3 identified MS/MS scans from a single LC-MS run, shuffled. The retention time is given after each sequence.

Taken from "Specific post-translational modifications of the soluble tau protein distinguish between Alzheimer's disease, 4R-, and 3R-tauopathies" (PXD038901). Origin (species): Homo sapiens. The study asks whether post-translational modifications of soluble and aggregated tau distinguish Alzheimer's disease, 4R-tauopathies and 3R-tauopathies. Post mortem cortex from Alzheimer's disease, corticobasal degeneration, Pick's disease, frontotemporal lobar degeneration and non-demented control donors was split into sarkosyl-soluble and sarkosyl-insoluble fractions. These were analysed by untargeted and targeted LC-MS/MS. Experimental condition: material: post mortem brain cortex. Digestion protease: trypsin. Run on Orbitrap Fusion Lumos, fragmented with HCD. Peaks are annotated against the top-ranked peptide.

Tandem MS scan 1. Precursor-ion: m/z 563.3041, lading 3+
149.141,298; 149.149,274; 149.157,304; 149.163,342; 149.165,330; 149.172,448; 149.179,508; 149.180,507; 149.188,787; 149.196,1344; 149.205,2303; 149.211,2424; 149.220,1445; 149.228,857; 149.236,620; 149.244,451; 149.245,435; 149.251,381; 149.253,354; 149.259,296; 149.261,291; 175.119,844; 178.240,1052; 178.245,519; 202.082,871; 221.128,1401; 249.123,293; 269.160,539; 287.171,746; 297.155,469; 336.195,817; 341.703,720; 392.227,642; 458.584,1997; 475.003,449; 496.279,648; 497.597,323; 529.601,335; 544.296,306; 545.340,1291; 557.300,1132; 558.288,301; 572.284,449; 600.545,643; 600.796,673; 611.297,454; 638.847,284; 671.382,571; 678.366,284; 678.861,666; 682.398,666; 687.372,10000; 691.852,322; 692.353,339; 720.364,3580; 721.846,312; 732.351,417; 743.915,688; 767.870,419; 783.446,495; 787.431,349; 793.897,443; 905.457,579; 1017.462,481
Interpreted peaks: 175.119 (y1 +R), 545.340 (y5), 682.398 (y6 +H), 341.703 (y6^2+), 783.446 (y7 +T), 392.227 (y7^2+), 638.847 (y11^2+), 687.372 (y12^2+ +P), 743.915 (y13^2+ +L), 496.279 (y13^3+), 787.431 (y14^2+ +S), 544.296 (y15^3+ +G), 202.082 (b3 +GGS), 905.457 (b9), 572.284 (b11^2+ +TH), 600.796 (b12^2+ +G), 678.366 (y12-H2O^2+), 678.861 (y12-NH3^2+), 297.155 (b4-H2O), 691.852 (b14-H2O^2+), 557.300 (prec-H2O^3+), 692.353 (b14-H2O^2+ iso1)
Interpretation: GGSLPARHQ(deam)THGSLLR
ID confidence: 90%
Eluted at 17.5 min

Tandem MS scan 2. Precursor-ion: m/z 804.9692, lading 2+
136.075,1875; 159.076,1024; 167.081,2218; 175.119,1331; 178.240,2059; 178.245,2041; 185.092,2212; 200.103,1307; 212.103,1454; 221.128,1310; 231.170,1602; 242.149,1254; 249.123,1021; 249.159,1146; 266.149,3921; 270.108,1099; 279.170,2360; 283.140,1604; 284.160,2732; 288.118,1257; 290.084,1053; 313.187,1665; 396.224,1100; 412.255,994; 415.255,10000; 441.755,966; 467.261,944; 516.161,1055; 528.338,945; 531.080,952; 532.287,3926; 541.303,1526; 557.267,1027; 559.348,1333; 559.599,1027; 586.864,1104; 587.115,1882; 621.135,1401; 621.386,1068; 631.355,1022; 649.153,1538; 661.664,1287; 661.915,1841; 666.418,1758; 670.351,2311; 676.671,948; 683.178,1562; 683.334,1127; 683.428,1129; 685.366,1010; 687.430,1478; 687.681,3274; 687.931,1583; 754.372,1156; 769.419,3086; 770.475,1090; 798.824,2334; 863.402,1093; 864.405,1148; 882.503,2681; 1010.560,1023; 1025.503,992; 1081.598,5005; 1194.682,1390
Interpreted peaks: 231.170 (y2 +VL), 415.255 (y4 +PS), 528.338 (y5 +L), 200.103 (b2 +AQ), 557.267 (b6), 670.351 (b7 +L), 769.419 (b8 +V), 882.503 (b9 +I), 1010.560 (b10 +Q), 1081.598 (b11 +A), 1194.682 (b12 +L), 266.149 (internal PSV-H2O), 284.160 (internal PSV), 313.187 (internal AQL), 412.255 (internal AQLV)
Interpretation: AQASAQLVIQALPSVL
ID confidence: 99%
Eluted at 54.9 min

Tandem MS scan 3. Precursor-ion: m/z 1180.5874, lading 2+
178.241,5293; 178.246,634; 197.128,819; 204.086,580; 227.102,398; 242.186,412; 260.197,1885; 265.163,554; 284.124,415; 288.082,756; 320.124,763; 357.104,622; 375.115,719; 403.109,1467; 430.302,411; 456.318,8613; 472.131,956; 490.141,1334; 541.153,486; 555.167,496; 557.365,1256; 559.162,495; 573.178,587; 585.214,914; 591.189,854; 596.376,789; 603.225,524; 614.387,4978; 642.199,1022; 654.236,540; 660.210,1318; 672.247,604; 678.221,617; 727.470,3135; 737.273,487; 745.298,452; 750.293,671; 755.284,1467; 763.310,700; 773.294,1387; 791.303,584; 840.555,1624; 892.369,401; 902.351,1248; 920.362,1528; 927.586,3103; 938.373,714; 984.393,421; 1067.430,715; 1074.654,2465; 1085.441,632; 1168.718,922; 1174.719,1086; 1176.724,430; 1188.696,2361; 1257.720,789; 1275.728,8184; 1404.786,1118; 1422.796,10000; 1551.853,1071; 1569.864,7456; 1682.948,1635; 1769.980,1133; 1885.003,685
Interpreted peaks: 260.197 (y2 +LK), 456.318 (y4 +PV), 557.365 (y5 +T), 614.387 (y6 +G), 727.470 (y7 +L), 840.555 (y8 +L), 927.586 (y9 +S), 1074.654 (y10 +F), 1188.696 (y11 +N), 1275.728 (y12 +S), 1422.796 (y13 +F), 1569.864 (y14 +F), 1682.948 (y15 +L), 1769.980 (y16 +S), 1885.003 (y17 +D), 591.189 (b6), 678.221 (b7 +S), 791.303 (b8 +L), 938.373 (b9 +F), 1085.441 (b10 +F), 242.186 (y2-H2O), 596.376 (y6-H2O), 1257.720 (y12-H2O), 1404.786 (y13-H2O), 1551.853 (y14-H2O), 573.178 (b6-H2O), 660.210 (b7-H2O), 773.294 (b8-H2O), 920.362 (b9-H2O), 1067.430 (b10-H2O), 763.310 (a8), 197.128 (internal PV), 288.082 (internal N(deam)GD), 375.115 (internal SN(deam)GD), 403.109 (internal N(deam)GDD)
Interpretation: TSN(deam)GDDSLFFSNFSLLGTPVLK
ID confidence: 90%
Eluted at 57.8 min